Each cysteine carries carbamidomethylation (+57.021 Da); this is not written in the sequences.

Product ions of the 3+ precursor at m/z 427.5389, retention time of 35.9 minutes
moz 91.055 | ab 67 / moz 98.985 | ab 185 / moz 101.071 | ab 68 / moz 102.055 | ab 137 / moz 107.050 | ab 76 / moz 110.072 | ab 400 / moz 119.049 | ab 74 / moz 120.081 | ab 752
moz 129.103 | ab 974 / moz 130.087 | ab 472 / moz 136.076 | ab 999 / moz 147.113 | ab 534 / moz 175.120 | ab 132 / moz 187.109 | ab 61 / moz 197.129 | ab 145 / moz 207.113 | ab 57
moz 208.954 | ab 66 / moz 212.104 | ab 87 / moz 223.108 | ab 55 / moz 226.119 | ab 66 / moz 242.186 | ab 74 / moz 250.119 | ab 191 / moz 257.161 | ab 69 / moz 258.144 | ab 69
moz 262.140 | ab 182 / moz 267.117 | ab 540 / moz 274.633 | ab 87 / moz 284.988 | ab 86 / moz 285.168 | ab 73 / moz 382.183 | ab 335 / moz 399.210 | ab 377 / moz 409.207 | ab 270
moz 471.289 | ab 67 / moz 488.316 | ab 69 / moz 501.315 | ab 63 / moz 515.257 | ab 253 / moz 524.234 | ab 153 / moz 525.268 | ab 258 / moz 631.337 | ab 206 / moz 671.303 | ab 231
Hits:
#1 QRNPNFDFDK, very strong, 99%
Molecular formula: C56H81N17O18; Calculated mass: 1279.5945 Da; Error: +0.3 ppm; Cleavages seen: 7 of 9; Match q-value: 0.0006; Order taken from the database: Q1-R2, P4-N5
Fragment ions:
m/z 147.113: y1
m/z 262.140: y2
m/z 409.207: y3
m/z 524.234: y4
m/z 671.303: y5
m/z 285.168: b2
m/z 399.210: b3
m/z 129.103: y1-H2O
m/z 130.087: y1-NH3
m/z 382.183: b3-NH3
m/z 101.071: a1
m/z 120.081: F immonium

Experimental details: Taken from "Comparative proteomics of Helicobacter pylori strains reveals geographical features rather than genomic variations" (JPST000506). Experimental condition: organism: Helicobacter pylori. The digesting enzyme was trypsin.